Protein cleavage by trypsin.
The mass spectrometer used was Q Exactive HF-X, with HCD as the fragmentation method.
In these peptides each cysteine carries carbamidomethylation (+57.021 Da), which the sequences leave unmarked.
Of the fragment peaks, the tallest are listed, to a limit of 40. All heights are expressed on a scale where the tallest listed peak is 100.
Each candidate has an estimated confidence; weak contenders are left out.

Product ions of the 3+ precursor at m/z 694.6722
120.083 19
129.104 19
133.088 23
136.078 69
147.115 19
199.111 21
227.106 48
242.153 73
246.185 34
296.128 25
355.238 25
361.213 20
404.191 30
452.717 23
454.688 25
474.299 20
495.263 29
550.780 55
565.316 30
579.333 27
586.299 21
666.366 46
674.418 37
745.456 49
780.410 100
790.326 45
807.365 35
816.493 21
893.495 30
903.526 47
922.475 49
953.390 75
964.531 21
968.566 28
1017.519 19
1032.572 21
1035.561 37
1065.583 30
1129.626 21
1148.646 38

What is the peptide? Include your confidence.
FDHEFNYPESAASIIDVK [very strong, 99%]

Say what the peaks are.
y1 147.115, y2 246.185, y3 361.213, y4 474.299, y6 674.418, y7 745.456, y8 816.493, y9 903.526, y10 1032.572, y11 1129.626, y11(2+) 565.316, b6 790.326, b7 953.390, y1-H2O 129.104, imm F 120.083, imm Y 136.078

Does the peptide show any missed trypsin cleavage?
No.

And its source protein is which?
Adhesin domain-containing protein (CKN69_00425, A0A7Z8G5Q1, Carnobacterium divergens), residues 255 to 272; number of other genes with the same peptide: 1.

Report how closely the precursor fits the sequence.
Theoretical m/z 694.6653; mass error +9.9 ppm.